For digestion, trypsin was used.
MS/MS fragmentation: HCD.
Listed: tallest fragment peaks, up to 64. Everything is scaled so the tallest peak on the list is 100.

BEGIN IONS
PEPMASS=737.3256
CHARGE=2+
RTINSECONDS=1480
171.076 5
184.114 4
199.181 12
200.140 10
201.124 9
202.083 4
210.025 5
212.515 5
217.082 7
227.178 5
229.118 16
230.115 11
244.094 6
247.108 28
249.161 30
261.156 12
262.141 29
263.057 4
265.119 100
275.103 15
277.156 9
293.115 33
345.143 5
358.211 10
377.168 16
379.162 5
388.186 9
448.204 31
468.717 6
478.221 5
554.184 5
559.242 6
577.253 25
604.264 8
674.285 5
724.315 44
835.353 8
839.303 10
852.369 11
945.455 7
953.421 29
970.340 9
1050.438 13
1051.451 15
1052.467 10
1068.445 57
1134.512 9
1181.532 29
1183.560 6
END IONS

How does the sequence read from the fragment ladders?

Neutral precursor mass: 1472.637 Da, from m/z 737.3256 at charge 2+.

Reading from the C-terminal end, the y series starts at water plus a proton (19.018):
y2 262.141: +243.123 = maybe D + K, or R + S; order not shown
y3 377.168: +115.027 = D
y4 448.204: +71.036 = A
y5 577.253: +129.049 = E
y6 724.315: +147.062 = F
y7 852.369: +128.054 = Q
y8 953.421: +101.052 = T
y9 1068.445: +115.024 = D
y10 1181.532: +113.087 = L/I
Final y -> MH+: 292.11 = maybe E + Y; order not shown

That gives [292.11 Da]LDTQFEAD[243.123 Da]; these steps do not settle the rest. L = Leu or Ile.

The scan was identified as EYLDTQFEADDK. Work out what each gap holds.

- EY: calculated 292.106, observed 292.11
- DK: calculated 243.122, observed 243.123
Whole peptide: calculated 1472.631 Da, measured 1472.637.

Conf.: secure, 99%
Matched peaks: 262.141: y2+ +DK, 377.168: y3+ +D, 448.204: y4+ +A, 577.253: y5+ +E, 724.315: y6+ +F, 852.369: y7+ +Q, 953.421: y8+ +T, 1068.445: y9+ +D, 1181.532: y10+ +L, 293.115: b2+ +EY, 559.242: y5-H2O+, 835.353: y7-NH3+, 1050.438: y9-H2O+, 275.103: b2-H2O+, 388.186: b3-H2O+, 604.264: b5-H2O+, 265.119: a2+, 201.124: internal LD-CO, 217.082: internal DT, 229.118: internal LD, 230.115: internal TQ, 249.161: internal YL-CO, 277.156: internal YL, 345.143: internal DTQ